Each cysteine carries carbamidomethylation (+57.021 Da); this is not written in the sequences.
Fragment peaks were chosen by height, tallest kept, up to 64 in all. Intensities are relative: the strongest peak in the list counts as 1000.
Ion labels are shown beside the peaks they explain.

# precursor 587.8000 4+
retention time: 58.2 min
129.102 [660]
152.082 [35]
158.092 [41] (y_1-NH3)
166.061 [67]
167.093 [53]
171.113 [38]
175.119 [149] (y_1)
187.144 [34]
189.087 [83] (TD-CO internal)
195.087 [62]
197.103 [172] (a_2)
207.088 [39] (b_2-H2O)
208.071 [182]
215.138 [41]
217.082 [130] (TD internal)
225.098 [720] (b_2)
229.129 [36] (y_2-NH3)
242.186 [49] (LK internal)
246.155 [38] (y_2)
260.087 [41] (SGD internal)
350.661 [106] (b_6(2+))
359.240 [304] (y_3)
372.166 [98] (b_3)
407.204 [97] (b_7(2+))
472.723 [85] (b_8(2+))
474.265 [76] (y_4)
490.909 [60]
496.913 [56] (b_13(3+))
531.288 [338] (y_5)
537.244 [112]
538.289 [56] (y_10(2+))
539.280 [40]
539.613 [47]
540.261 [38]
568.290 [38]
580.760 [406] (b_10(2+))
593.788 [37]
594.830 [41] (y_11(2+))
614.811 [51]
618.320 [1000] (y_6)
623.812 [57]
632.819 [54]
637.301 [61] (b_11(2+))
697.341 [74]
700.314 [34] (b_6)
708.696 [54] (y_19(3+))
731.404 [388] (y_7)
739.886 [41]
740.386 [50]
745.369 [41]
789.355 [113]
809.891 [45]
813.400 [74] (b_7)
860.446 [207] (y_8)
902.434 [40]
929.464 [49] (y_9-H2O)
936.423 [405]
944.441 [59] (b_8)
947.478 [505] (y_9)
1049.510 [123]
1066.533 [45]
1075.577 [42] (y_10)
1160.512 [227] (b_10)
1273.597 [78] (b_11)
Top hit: SHFGRDLMTDLKSEISGDLAR
How sure: near certain, 99%
Could also be: none
Modified residues: none
Formula: C99H162N30O34S
Calculated mass: 2347.1590 Da
Precursor error: +5.0 ppm
Bonds covered: 16 of 20
Protein's organism: Homo sapiens
Residues the ladder does not order: S1-H2, G4-D6, T9-D10

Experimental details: Biological source: Homo sapiens. The digesting enzyme was trypsin. Fragmentation technique: HCD.